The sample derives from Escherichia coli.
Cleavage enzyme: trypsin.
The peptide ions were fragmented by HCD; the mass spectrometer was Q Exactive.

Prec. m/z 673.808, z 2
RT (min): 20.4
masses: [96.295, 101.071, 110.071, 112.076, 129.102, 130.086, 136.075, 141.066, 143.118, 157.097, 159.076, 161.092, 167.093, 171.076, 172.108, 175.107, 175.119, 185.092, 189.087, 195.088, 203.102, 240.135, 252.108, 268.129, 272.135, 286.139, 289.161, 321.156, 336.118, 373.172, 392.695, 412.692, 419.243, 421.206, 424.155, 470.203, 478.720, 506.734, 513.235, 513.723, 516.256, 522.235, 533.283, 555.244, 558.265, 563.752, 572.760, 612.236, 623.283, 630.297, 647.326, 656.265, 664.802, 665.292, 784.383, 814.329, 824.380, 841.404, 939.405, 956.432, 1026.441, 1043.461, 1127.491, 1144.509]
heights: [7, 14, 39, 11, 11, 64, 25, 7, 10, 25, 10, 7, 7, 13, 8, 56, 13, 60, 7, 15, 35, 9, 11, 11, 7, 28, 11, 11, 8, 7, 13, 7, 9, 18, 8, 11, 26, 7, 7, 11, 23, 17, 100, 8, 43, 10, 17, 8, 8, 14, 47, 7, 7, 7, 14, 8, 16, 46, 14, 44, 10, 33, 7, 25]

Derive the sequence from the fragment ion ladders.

At charge 2+, a precursor m/z of 673.808 gives a neutral mass of 1345.601 Da.

The y series is read from the C-terminus and starts from water plus a proton (19.018):
y2 289.161: +270.143 = a gap (could be N + R, in either order)
y4 533.283: +244.122 = a gap (could be F + P, or L/I + M, in either order)
y5 647.326: +114.043 = N
y6 784.383: +137.057 = H
y7 841.404: +57.021 = G
y8 956.432: +115.028 = a mass that would fit D
y9 1043.461: +87.029 = S
y10 1144.509: +101.048 = T
From: last y ion; to: whole peptide (MH+); difference: 202.10 = a mass that would fit T + T

b series (read from the N-terminus; start 1.007, a proton):
b2 203.102: +202.095 = a gap (could be A + M, or T + T, in either order)
b? 814.329: +611.227 = an open gap

That gives <gap 202.095>TS<gap 115.028>GHN<gap 244.122><gap 270.143>; these steps do not settle the rest.

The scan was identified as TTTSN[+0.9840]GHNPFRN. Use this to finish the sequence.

The gap of 202.095 is TT, calculated 202.095.
The gap of 115.028 is N[+0.9840], calculated 115.027.
The gap of 244.122 is PF, calculated 244.121.
The gap of 270.143 is RN, calculated 270.144.
Calculated mass 1345.601 Da; observed 1345.601 Da.

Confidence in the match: 99%
Fragment ions:
y4	533.283
b2-H2O	185.092
a2	175.107
y5	647.326
y7	841.404
y8	956.432
Imm-H	110.071
b2	203.102
y9	1043.461
b3-H2O	286.139
y8²⁺	478.720
y10	1144.509
y4-NH3	516.256
y7²⁺	421.206
y10²⁺	572.760
y9²⁺	522.235
y7-NH3	824.380
int. GH	195.088
y6	784.383
y5-NH3	630.297
y8-NH3	939.405
y6²⁺	392.695
int. TS-H2O	171.076
int. HN	252.108
y9-NH3²⁺	513.723
y8-NH3²⁺	470.203
y2	289.161
y10-H2O²⁺	563.752
y9-NH3	1026.441
y11²⁺	623.283
b8	814.329
int. N[+0.9840]GHN	424.155
int. TS-CO	161.092
int. GH-CO	167.093
prec-H2O²⁺	664.802
y9-H2O²⁺	513.235
b4-H2O	373.172
y7-NH3²⁺	412.692
prec-NH3²⁺	665.292
int. TS	189.087
y2-NH3	272.135
y10-NH3	1127.491